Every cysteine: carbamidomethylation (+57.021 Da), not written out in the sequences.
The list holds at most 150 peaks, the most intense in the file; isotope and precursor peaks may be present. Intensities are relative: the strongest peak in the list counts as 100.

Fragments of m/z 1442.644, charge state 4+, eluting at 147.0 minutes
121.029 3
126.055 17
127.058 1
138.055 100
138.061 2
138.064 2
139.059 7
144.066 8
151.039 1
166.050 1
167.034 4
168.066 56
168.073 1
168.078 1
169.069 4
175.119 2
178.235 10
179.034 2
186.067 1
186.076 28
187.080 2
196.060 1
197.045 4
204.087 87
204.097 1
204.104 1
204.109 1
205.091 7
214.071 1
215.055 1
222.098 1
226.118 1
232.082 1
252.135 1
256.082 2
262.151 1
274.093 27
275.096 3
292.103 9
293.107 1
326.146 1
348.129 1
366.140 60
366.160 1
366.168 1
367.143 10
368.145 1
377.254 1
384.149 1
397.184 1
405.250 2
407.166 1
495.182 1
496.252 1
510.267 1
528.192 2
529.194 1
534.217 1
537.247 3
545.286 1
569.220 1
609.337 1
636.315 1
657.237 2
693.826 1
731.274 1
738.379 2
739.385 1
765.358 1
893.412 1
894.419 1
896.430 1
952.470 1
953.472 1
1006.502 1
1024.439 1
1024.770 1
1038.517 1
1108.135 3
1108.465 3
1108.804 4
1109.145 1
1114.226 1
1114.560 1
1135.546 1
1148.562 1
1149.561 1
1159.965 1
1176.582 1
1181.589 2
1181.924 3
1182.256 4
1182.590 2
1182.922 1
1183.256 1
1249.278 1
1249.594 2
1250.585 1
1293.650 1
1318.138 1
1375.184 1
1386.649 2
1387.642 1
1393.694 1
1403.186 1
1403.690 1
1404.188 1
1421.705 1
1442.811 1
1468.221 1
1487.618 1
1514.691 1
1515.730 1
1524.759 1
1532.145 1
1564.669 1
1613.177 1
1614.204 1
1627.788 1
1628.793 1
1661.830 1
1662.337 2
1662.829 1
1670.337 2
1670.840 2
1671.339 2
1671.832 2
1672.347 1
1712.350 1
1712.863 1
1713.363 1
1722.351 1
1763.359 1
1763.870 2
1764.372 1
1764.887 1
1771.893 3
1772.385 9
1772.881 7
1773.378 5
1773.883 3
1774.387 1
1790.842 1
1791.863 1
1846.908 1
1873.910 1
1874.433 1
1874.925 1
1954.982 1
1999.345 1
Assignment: VPNNALEGLENLTALYLQHNEIQEVGSSMR with an N-glycan of about 2426 Da, composition not settled, taking the precursor as the M+2 isotope peak [90%]
Measured neutral mass: 5766.547 Da
Ion assignments:
| m/z | ion |
|---|---|
| 138.055 | oxonium HexNAc fragment |
| 139.059 | oxonium HexNAc fragment isotope |
| 144.066 | oxonium HexNAc fragment |
| 168.066 | oxonium HexNAc-2H2O |
| 169.069 | oxonium HexNAc-2H2O isotope |
| 175.119 | y1 |
| 186.076 | oxonium HexNAc-H2O |
| 187.080 | oxonium HexNAc-H2O isotope |
| 204.087 | oxonium HexNAc |
| 326.146 | PNN internal |
| 366.140 | oxonium HexHexNAc |
| 367.143 | oxonium HexHexNAc isotope |
| 368.145 | oxonium HexHexNAc 2nd isotope |
| 397.184 | PNNA internal |
| 496.252 | b5 |
| 510.267 | PNNAL internal |
| 528.192 | oxonium Hex2HexNAc |
| 529.194 | oxonium Hex2HexNAc isotope |
| 537.247 | y5 |
| 636.315 | y6 |
| 738.379 | b7 |
| 739.385 | b7 isotope |
| 765.358 | y7 |
| 893.412 | y8 |
| 894.419 | y8 isotope |
| 952.470 | y16 2+ |
| 1006.502 | y9 |
| 1181.589 | Y1 3+ |
| 1181.924 | Y1 3+ isotope |
| 1182.256 | Y1 3+ 2nd isotope |
| 1182.590 | Y1 3+ 3rd isotope |
| 1249.594 | y11 |
| 1386.649 | y12 |
| 1387.642 | y12 isotope |
| 1514.691 | y13 |
| 1670.337 | Y0 2+ |
| 1670.840 | Y0 2+ isotope |
| 1671.339 | Y0 2+ 2nd isotope |
| 1671.832 | Y0 2+ 3rd isotope |
| 1771.893 | Y1 2+ |
| 1772.385 | Y1 2+ isotope |
| 1772.881 | Y1 2+ 2nd isotope |
| 1773.378 | Y1 2+ 3rd isotope |

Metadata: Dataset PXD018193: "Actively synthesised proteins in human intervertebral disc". This sample is of Homo sapiens origin. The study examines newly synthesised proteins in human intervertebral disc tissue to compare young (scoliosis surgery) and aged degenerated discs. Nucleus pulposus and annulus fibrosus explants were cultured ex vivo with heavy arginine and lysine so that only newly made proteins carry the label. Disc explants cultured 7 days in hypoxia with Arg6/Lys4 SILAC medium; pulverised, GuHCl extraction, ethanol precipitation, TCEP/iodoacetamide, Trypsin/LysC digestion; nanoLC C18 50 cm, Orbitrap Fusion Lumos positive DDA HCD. Sample details: material: annulus fibrosus; clinical group: adolescent idiopathic scoliosis (young, non-degenerated); treatment: ex vivo explant culture with heavy arginine and lysine in hypoxia (1% oxygen); time: 7 days; medium: arginine- and lysine-free alpha-MEM with 10% dialysed FBS, Arg6 and Lys4. Digestion protease: trypsin. Instrument: Orbitrap Fusion Lumos (fragmentation by HCD).